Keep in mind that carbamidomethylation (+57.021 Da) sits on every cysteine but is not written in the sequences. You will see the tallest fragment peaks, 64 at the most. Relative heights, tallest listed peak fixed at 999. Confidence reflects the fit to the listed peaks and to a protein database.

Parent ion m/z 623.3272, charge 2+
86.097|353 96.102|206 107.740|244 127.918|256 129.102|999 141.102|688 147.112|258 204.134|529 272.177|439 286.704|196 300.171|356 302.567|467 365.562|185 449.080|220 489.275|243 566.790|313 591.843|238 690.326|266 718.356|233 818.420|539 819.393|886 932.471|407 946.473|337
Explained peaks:
147.112: y1
204.134: y2
690.326: y6
818.420: y7
946.473: y8
566.790: y9²⁺
300.171: b2
129.102: y1-H2O
272.177: a2
86.097: imm L/I
Sequence: LWQKEEIDGK (secure)
Precursor error: -0.2 ppm; Matched intensity: 50%; Cleavages seen: 6 of 9; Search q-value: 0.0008; Taxon: Aspergillus brasiliensis; Order not fixed by the main ion series: E5-D8

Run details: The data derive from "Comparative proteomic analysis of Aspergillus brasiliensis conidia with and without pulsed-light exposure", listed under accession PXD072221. Source species: Aspergillus brasiliensis CBS 101740. Experimental condition: strain: CBS 101740; material: conidia; treatment: untreated control; dose: 0 J/cm2. The digesting enzyme was trypsin. The data come from Q Exactive HF.